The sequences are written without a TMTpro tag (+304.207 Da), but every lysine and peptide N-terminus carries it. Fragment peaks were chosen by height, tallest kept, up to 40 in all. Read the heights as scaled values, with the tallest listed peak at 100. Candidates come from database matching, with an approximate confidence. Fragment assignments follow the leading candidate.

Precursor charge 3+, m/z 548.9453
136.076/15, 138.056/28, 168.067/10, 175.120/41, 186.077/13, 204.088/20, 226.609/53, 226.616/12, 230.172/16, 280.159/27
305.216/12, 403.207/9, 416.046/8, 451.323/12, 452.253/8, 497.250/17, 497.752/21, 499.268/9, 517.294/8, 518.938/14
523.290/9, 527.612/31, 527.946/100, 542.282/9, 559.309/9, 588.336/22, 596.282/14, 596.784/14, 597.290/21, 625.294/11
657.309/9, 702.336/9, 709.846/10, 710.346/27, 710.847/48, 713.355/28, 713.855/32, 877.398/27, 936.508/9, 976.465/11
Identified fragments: 175.120 (y1), 527.612 (precursor-64(3+)), 280.159 (y4(2+)), 877.398 (y7-17), 588.336 (b3-64), 497.752 (y8(2+)+i), 597.290 (y10(2+)), 497.250 (y8(2+)), 136.076 (imm(Y)), 305.216 (whole tag), 976.465 (y8-17), 657.309 (y5-17), 559.309 (y4), 542.282 (y4-17), 523.290 (b2), 403.207 (y3), 452.253 (b1)
ID: M[Oxidation]AEVGYDRNNR [very high, 99%]
Molecular formula: C61[13C]7H110N20[15N]2O23S
Error: +7.9 ppm
Bond coverage: 6 of 10
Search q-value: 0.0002
Neutral mass: 1643.814 Da
Residues whose order the peaks leave open: V4-D7

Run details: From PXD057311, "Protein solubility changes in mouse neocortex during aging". Taxon: Mus musculus. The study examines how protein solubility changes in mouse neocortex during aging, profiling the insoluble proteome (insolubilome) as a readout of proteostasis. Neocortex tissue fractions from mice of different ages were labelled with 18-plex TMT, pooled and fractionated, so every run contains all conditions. Conditions of this sample: run type: fraction series; material: neocortex; fraction: basic pH fraction 54. Digestion enzyme: trypsin. How were the spectra acquired? On Orbitrap Exploris 480, using HCD.